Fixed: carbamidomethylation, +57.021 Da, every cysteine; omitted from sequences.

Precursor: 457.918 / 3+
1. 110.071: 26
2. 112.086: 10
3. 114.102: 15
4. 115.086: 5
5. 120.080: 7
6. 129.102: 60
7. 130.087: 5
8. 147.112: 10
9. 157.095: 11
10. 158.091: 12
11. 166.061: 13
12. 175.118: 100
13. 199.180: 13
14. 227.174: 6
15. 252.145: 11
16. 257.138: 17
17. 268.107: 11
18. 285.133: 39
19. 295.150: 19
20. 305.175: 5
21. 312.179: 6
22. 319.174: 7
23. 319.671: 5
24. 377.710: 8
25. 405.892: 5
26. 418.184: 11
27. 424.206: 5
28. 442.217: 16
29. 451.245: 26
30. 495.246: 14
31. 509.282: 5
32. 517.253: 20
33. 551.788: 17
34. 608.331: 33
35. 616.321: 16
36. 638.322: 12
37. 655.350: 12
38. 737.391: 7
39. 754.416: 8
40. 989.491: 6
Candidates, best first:
1. GVLLTD[Dehydrated]GSEKDKK, probability 0.10
2. GVLLTDGSEKD[Dehydrated]KK, probability 0.10
3. GVLLT[Dehydrated]DGSEKDKK, probability 0.10
4. GVLLTDGS[Dehydrated]EKDKK, probability 0.05
5. something unlisted, probability 0.65
Positional isomers that this scan does not fully resolve.
Measured neutral mass: 1370.732 Da
Annotation for the leading candidate:
1. 110.071: 26 <?>
2. 112.086: 10 <?>
3. 114.102: 15 <?>
4. 115.086: 5 <?>
5. 120.080: 7 <?>
6. 129.102: 60 <a2>
7. 130.087: 5 <y1-NH3>
8. 147.112: 10 <y1>
9. 157.095: 11 <b2>
10. 158.091: 12 <?>
11. 166.061: 13 <?>
12. 175.118: 100 <?>
13. 199.180: 13 <?>
14. 227.174: 6 <?>
15. 252.145: 11 <?>
16. 257.138: 17 <?>
17. 268.107: 11 <?>
18. 285.133: 39 <?>
19. 295.150: 19 <?>
20. 305.175: 5 <?>
21. 312.179: 6 <?>
22. 319.174: 7 <?>
23. 319.671: 5 <?>
24. 377.710: 8 <?>
25. 405.892: 5 <y11 3+>
26. 418.184: 11 <?>
27. 424.206: 5 <?>
28. 442.217: 16 <?>
29. 451.245: 26 <?>
30. 495.246: 14 <y9 2+>
31. 509.282: 5 <?>
32. 517.253: 20 <?>
33. 551.788: 17 <y10 2+>
34. 608.331: 33 <y11 2+>
35. 616.321: 16 <?>
36. 638.322: 12 <?>
37. 655.350: 12 <?>
38. 737.391: 7 <?>
39. 754.416: 8 <?>
40. 989.491: 6 <y9>

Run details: The sample analysed here came from Homo sapiens. Recorded for this sample: strain: Expi293F; material: purified recombinant PBAF complex bound to acetylated nucleosome; treatment: DSS cross-linking with ADP-BeF3. Enzyme: trypsin. Fragmentation: HCD; instrument: Q Exactive.